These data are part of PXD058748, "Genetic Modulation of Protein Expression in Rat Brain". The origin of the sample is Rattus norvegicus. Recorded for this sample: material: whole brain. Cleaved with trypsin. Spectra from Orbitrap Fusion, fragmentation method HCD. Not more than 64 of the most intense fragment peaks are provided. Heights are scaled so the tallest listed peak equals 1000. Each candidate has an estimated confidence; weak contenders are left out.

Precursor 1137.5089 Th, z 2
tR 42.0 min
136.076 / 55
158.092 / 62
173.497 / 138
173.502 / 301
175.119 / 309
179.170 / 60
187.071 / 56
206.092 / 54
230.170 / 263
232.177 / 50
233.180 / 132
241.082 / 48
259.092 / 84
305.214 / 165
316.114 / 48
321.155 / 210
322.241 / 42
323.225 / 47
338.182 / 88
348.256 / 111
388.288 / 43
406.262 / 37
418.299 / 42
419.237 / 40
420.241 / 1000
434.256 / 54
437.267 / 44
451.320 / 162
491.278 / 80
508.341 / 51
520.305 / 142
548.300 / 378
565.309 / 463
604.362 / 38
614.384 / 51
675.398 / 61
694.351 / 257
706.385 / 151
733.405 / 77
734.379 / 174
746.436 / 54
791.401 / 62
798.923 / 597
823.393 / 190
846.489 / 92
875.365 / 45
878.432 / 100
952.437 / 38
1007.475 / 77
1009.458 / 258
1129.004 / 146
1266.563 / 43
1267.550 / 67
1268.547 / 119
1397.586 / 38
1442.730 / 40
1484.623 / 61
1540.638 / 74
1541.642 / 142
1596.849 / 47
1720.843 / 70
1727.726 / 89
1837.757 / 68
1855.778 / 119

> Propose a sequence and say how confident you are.
(tmtpro)-DQWGSEEEGEEEGGIYR
Assignment confidence: high

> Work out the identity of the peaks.
imm. Y: 136.076
y1-NH3+: 158.092
y1+: 175.119
internal EG: 187.071
internal EE-H2O: 241.082
internal EE: 259.092
whole tag: 305.214
internal EEG: 316.114
y2-NH3+: 321.155
y2+: 338.182
b1+: 420.241
a2+: 520.305
b2+: 548.300
y5+: 565.309
y6+: 694.351
a3+: 706.385
b3+: 734.379
b4+: 791.401
y7+: 823.393
b5+: 878.432
y8+: 952.437
b6+: 1007.475
y9+: 1009.458
precursor-NH3++: 1129.004
y11+: 1267.550
y14+: 1540.638
y16-NH3+: 1837.757